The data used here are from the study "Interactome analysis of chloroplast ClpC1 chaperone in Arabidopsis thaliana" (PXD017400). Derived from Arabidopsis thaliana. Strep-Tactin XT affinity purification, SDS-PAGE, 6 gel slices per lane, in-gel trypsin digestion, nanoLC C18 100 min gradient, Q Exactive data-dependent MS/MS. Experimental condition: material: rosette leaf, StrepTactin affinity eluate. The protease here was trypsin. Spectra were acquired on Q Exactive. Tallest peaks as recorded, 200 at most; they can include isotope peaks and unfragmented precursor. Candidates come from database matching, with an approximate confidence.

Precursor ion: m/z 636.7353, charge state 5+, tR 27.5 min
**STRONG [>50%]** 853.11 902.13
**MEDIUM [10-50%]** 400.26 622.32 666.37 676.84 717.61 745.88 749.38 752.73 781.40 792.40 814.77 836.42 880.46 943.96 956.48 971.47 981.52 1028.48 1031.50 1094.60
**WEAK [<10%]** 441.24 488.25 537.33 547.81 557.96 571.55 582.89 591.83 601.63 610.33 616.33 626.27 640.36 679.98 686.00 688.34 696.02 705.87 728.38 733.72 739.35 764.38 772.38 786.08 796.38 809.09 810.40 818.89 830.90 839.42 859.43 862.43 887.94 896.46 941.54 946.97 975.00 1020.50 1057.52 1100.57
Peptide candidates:
1. AKLYFDSVGHYSRPDVLHLTVN(deam)EHPRK (confidence 98%)
Formula: C144H219N41O41
Calculated monoisotopic mass: 3178.6312 Da
Mass error: +2.8 ppm
Matched intensity: 51%
Backbone bonds with an ion: 14 of 26
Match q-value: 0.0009
Residues the ladder does not order: A1-L3, S7-V8, H10-L17, P25-K27
Fragment ions:
902.13 → y(23)+++
853.11 → y(22)+++
781.40 → y(6)+
752.73 → y(19)+++
981.52 → b(9)+
814.77 → y(21)+++
956.48 → y(24)+++
880.46 → y(7)+
666.37 → y(5)+
1094.60 → y(9)+
400.26 → y(3)+
733.72 → b(19)+++
975.00 → b(17)++
537.33 → y(4)+
1100.57 → b(10)-H2O+
696.02 → b(18)+++
616.33 → y(10)++
547.81 → y(9)++
764.38 → y(6)-NH3+